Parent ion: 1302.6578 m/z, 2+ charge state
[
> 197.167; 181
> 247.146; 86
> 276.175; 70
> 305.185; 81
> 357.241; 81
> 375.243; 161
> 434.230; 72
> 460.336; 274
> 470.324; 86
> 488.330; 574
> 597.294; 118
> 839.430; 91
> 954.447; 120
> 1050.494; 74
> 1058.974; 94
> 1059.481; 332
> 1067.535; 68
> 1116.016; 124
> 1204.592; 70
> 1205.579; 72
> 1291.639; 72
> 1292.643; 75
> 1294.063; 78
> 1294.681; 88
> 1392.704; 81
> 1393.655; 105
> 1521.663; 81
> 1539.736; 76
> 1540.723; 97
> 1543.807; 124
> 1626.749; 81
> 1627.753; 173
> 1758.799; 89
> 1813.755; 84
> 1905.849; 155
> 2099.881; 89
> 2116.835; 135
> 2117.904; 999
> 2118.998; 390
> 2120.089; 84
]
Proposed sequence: KFVIPDFMSFTSHIDELYESAK, very strong, 99%
Modifications: none | Formula: C121H178N26O36S | Monoisotopic mass: 2603.2618 Da | Error: +15.1 ppm | Explained intensity: 39% | Bond coverage: 14 of 21 | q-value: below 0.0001 | Protein: Glutaminase kidney isoform, mitochondrial (GLS, O94925) | Species: Homo sapiens | Precursor neutral mass: 2603.301 Da | Residues whose order the peaks leave open: K1-F2, P5-M8, E16-L17, S20-K22
Annotated peaks:
  276.175 b2
  305.185 y3
  375.243 b3
  434.230 y4
  460.336 a4
  470.324 b4-H2O
  488.330 b4
  597.294 y5
  839.430 y7
  954.447 y8
  1050.494 y9-NH3
  1058.974 y18++
  1067.535 y9
  1204.592 y10
  1291.639 y11
  1292.643 y11 isotope
  1392.704 y12
  1539.736 y13
  1626.749 y14

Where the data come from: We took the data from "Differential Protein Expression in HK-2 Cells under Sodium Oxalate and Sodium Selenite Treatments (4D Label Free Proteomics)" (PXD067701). The biological source of the sample is Homo sapiens. Sample details: strain: HK-2; material: cells; treatment: sodium oxalate. Proteolysis: trypsin. Setup: Q Exactive, HCD.